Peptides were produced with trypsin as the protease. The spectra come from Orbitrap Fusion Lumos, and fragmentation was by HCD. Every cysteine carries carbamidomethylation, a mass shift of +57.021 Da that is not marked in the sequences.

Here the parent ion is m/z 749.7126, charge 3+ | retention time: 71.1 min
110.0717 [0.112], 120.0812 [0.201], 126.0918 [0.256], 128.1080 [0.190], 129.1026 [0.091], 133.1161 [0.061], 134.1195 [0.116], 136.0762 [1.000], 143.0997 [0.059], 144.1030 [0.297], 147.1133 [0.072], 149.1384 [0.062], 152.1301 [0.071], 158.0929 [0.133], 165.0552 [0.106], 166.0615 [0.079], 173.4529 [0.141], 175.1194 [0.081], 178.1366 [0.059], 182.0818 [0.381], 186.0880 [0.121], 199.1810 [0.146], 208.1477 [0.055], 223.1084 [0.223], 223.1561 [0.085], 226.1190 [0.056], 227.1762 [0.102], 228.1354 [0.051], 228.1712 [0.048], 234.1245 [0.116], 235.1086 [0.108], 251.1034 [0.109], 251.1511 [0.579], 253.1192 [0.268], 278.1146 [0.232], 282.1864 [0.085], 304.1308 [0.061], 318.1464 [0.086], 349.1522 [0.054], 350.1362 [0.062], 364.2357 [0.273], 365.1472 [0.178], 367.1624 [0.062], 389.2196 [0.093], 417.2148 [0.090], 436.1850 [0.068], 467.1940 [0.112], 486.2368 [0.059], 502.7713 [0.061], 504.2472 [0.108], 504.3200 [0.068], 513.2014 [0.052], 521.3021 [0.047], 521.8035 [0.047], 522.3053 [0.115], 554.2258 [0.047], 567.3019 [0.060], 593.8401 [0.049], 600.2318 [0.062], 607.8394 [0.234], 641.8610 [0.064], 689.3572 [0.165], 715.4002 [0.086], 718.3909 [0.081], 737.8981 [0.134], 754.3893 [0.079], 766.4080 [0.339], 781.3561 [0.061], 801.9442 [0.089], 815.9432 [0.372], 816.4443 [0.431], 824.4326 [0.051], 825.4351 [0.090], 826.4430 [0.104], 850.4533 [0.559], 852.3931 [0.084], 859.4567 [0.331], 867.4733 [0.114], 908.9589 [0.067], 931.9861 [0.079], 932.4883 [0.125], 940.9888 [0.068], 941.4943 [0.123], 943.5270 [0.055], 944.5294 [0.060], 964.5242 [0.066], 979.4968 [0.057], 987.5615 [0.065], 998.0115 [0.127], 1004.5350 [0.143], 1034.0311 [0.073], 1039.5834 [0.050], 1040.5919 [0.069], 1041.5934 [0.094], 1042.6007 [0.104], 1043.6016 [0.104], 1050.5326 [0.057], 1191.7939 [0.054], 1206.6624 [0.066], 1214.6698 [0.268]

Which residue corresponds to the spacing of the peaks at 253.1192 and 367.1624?
Observed 114.0432, residue mass 114.0429, matched to asparagine (N).

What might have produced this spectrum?
LHLFENIHPIPYGVSYNAY (confident)

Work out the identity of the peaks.
immonium H 110.0717, immonium F 120.0812, immonium Y 136.0762, internal-NA-CO 158.0929, y1 182.0818, internal-NA 186.0880, internal-SY-CO 223.1084, a2 223.1561, internal-NI 228.1354, y2-H2O 235.1086, internal-SY 251.1034, b2 251.1511, y2 253.1192, internal-YN 278.1146, internal-PYG 318.1464, y3-H2O 349.1522, y3-NH3 350.1362, b3 364.2357, internal-SYN 365.1472, y3 367.1624, internal-PYGV 417.2148, internal-SYNA 436.1850, b8++ 502.7713, internal-LFEN 504.2472, y4-NH3 513.2014, y5-NH3 600.2318, b10++ 607.8394, b12++ 737.8981, b6 754.3893, b13++ 766.4080, b14++ 815.9432, b14++ iso1 816.4443, b7-NH3 850.4533, b15++ 859.4567, b7 867.4733, b16-H2O++ 931.9861, b16-H2O++ iso1 932.4883, b16++ 940.9888, b16++ iso1 941.4943, b17++ 998.0115, b8 1004.5350, b10 1214.6698

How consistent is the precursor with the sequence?
By calculation the m/z is 749.7126, which means an error of 0.0 ppm.

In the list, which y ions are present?
y1, y2 and y3.